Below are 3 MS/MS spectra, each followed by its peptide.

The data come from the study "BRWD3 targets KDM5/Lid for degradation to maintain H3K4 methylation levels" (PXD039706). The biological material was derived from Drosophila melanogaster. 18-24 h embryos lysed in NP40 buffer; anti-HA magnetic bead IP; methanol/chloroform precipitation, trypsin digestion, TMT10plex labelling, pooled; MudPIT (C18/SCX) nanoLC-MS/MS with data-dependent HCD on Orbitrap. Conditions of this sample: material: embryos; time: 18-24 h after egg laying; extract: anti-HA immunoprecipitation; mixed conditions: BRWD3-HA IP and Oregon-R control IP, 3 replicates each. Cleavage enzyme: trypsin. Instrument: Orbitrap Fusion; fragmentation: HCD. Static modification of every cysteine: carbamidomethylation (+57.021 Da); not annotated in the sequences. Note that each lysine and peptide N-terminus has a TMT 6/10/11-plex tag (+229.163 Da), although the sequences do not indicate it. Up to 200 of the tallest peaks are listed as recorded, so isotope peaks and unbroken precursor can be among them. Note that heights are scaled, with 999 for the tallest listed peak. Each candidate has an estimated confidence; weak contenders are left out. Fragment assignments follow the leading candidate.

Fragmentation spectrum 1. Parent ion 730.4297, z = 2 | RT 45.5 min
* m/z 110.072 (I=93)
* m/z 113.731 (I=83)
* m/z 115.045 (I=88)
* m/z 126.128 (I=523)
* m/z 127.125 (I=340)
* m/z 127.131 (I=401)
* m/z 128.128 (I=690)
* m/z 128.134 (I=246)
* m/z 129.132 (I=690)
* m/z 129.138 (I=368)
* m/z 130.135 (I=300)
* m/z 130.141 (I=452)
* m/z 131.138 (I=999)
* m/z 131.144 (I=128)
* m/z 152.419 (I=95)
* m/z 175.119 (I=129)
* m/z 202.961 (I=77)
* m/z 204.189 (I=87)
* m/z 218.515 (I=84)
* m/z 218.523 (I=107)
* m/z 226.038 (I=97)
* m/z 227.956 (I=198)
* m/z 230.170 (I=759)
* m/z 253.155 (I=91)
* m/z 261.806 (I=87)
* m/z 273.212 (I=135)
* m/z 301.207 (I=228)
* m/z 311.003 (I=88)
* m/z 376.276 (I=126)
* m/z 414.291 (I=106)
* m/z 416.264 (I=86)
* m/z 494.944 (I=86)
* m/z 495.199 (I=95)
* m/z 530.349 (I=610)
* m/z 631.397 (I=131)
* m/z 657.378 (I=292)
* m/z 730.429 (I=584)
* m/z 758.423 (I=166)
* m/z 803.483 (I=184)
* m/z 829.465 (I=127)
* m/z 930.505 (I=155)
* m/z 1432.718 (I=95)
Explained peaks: y1 376.276; y3 530.349; y4 631.397; y6 803.483; b1 301.207; b2 414.291; b4 657.378; b5 758.423; b6 829.465; b7 930.505; a1 273.212; precursor²⁺ 730.429; tag ion 230.170; reporter 126.128; reporter 127.125; reporter 127.131; reporter 128.128; reporter 128.134; reporter 129.132; reporter 129.138; reporter 130.135; reporter 130.141; reporter 131.138; reporter 131.144
Putative IDs:
1. ALQDTATPGK: very strong
Modifications: only the fixed ones; Precursor error: +0.0 ppm; Explained intensity: 83%; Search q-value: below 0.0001; Measured neutral mass: 1458.845 Da

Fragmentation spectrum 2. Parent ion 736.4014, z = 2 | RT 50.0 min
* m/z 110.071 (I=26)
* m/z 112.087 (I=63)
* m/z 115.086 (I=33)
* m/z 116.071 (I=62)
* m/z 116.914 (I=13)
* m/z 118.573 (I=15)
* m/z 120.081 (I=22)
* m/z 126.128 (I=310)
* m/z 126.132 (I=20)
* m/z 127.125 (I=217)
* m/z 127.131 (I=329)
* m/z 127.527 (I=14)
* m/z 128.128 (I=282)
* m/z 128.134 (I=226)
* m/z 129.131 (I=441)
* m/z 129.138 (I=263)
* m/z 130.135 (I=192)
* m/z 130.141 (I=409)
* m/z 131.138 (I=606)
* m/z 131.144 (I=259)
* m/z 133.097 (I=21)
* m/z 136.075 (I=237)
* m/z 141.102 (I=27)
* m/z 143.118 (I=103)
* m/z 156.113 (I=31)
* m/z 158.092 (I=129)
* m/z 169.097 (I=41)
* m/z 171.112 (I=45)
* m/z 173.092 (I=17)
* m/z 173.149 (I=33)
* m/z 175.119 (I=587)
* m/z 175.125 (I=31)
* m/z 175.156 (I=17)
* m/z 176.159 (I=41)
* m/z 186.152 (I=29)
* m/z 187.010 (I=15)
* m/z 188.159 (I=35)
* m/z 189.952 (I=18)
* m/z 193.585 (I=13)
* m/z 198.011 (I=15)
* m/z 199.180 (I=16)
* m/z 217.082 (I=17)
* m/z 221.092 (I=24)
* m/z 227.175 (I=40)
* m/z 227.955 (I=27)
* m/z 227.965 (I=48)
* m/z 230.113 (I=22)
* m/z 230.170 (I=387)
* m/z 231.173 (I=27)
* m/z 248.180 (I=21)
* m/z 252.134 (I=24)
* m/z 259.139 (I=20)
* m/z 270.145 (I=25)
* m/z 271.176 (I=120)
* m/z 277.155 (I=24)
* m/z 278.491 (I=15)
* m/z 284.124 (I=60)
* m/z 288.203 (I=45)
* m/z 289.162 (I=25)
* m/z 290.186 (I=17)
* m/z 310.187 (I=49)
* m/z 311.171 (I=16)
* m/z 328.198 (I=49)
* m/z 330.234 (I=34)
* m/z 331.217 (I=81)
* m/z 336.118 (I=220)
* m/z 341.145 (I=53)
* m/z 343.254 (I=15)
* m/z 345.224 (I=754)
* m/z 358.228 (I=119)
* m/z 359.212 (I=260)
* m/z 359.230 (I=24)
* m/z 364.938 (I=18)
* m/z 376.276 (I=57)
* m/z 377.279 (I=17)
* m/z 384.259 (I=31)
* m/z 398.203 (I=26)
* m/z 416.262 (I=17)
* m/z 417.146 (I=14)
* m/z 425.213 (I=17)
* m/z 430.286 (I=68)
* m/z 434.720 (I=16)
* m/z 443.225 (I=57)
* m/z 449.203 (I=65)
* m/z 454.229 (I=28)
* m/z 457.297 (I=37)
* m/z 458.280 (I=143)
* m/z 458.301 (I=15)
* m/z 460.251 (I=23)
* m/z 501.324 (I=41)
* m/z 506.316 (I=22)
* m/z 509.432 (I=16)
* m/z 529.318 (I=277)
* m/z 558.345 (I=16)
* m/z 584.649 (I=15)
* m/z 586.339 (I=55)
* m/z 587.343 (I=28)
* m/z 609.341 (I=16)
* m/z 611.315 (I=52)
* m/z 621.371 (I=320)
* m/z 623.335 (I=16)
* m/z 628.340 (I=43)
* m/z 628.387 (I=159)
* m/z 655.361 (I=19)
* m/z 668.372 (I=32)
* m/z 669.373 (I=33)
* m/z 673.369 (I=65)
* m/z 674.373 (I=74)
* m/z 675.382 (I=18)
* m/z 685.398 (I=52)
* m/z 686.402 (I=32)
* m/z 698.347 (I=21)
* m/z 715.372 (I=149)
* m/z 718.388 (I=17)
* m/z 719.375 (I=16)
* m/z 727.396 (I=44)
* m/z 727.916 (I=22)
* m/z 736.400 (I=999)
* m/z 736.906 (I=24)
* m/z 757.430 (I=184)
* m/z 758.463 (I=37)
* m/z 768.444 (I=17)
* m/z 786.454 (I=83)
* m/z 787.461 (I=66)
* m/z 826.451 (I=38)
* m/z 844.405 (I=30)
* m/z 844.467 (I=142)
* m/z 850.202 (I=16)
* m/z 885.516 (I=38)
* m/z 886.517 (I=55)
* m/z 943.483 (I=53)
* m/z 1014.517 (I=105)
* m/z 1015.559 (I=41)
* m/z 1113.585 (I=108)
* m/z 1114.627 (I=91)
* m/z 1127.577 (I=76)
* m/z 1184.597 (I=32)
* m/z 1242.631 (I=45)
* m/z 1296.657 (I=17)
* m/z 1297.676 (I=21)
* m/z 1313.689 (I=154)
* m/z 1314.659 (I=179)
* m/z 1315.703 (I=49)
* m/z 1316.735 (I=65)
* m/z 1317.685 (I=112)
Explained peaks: y1 175.119; y2 288.203; y3 345.224; y4 460.251; y6 628.340; y7 715.372; y9 943.483; y10 1014.517; y11 1113.585; b1 359.212; b2 458.280; b3 529.318; b4 628.387; b5 757.430; b6 844.467; b9 1127.577; b10 1184.597; b11 1297.676; y1-NH3 158.092; y2-NH3 271.176; y3-NH3 328.198; y4-NH3 443.225; y6-NH3 611.315; y7-NH3 698.347; b6-H2O 826.451; a1 331.217; a2 430.286; a3 501.324; precursor-H2O²⁺ 727.396; precursor²⁺ 736.400; internal PA-CO 141.102; internal VA-CO 143.118; internal PA 169.097; internal VA 171.112; internal ES 217.082; internal PAD 284.124; internal PADG 341.145; internal PADGI 454.229; imm(R-NH3) 112.087; tag ion 230.170; reporter 126.128; reporter 126.132; reporter 127.125; reporter 127.131; reporter 128.128; reporter 128.134; reporter 129.131; reporter 129.138; reporter 130.135; reporter 130.141; reporter 131.138; reporter 131.144; tag ion iso1 231.173; precursor²⁺ iso1 736.906
Putative IDs:
1. EVAVESPADGIR: very strong
Modifications: only the fixed ones; Precursor error: +0.1 ppm; Explained intensity: 71%; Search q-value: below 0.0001; Measured neutral mass: 1470.788 Da

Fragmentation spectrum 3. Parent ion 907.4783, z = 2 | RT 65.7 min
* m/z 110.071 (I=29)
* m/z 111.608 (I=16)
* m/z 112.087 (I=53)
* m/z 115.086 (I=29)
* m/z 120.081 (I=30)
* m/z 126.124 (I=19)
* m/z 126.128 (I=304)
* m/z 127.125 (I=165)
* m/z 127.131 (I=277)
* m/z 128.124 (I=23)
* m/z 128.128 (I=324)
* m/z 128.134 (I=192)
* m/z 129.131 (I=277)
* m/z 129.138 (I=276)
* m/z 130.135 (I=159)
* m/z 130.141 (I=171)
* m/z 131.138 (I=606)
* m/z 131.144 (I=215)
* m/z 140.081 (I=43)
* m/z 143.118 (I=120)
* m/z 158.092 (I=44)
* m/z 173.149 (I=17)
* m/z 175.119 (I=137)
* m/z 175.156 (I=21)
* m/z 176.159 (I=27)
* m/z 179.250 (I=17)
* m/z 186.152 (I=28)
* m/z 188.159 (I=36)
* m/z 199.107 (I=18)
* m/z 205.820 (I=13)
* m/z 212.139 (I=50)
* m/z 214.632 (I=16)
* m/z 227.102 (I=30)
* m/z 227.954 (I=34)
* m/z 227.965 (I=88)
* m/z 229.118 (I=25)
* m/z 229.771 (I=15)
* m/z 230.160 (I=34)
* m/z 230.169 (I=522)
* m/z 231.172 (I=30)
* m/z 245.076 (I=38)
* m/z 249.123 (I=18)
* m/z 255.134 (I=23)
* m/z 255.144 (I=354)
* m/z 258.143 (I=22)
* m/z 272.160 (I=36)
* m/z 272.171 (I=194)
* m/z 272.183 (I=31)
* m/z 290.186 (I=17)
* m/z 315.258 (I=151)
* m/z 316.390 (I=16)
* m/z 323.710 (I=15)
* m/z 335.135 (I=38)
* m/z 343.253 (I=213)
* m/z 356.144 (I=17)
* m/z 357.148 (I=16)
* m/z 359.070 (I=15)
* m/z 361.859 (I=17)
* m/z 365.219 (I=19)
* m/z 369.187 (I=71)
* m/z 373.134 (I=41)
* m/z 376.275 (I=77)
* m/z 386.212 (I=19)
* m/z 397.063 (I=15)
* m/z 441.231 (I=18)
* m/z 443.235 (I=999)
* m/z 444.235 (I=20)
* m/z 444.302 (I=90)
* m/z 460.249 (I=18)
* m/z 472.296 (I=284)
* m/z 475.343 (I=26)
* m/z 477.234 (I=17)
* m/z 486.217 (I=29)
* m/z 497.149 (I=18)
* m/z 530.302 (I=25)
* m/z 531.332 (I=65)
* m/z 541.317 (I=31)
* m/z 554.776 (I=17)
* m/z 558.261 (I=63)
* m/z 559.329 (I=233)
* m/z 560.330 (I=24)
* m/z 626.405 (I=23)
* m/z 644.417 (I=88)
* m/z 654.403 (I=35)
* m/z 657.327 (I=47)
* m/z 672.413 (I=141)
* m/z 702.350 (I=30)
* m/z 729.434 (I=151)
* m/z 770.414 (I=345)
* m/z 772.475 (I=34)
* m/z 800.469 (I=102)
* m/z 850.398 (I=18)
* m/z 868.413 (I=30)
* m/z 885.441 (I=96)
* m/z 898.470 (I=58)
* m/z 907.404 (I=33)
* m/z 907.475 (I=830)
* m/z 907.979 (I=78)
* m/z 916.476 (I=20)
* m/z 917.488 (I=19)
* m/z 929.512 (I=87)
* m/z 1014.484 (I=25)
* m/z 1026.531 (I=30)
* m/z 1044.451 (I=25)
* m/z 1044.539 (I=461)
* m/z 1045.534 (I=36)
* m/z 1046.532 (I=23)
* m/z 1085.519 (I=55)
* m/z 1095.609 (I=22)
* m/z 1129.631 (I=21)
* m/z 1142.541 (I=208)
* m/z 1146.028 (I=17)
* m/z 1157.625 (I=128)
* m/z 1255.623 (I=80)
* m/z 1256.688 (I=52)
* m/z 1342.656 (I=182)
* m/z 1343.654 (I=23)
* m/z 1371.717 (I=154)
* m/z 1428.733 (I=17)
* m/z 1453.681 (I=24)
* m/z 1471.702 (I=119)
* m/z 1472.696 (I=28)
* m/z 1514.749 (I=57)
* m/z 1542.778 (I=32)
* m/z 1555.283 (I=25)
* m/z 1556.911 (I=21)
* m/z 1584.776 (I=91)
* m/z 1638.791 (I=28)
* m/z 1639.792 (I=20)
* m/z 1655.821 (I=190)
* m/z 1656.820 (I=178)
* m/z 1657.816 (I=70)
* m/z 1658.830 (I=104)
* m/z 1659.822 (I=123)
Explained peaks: y1 175.119; y2 272.171; y3 386.212; y4 443.235; y5 558.261; y6 657.327; y7 770.414; y8 885.441; y9 1014.484; y10 1085.519; y11 1142.541; y12 1255.623; y13 1342.656; y14 1471.702; b1 343.253; b2 472.296; b3 559.329; b4 672.413; b5 729.434; b6 800.469; b7 929.512; b8 1044.539; b9 1157.625; b10 1256.688; b11 1371.717; b12 1428.733; b13 1542.778; y1-NH3 158.092; y2-NH3 255.144; y3-NH3 369.187; y8-NH3 868.413; y14-H2O 1453.681; b3-H2O 541.317; b4-H2O 654.403; b8-H2O 1026.531; a1 315.258; a2 444.302; a3 531.332; a4 644.417; a6 772.475; a9 1129.631; precursor-H2O²⁺ 898.470; precursor²⁺ 907.475; internal DI 229.118; internal ED 245.076; internal SIG 258.143; internal GAED 373.134; imm(R-NH3) 112.087; tag ion 230.169; reporter 126.124; reporter 126.128; reporter 127.125; reporter 127.131; reporter 128.124; reporter 128.128; reporter 128.134; reporter 129.131; reporter 129.138; reporter 130.135; reporter 130.141; reporter 131.138; reporter 131.144; tag ion iso1 231.172; y4 iso1 444.235; b3 iso1 560.330; precursor²⁺ iso1 907.979; b8 iso1 1045.534; b8 iso2 1046.532; y13 iso1 1343.654; y14 iso1 1472.696
Putative IDs:
1. LESIGAEDIVDGNPR: very strong
Modifications: only the fixed ones; Precursor error: +0.0 ppm; Explained intensity: 82%; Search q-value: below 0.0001; Measured neutral mass: 1812.942 Da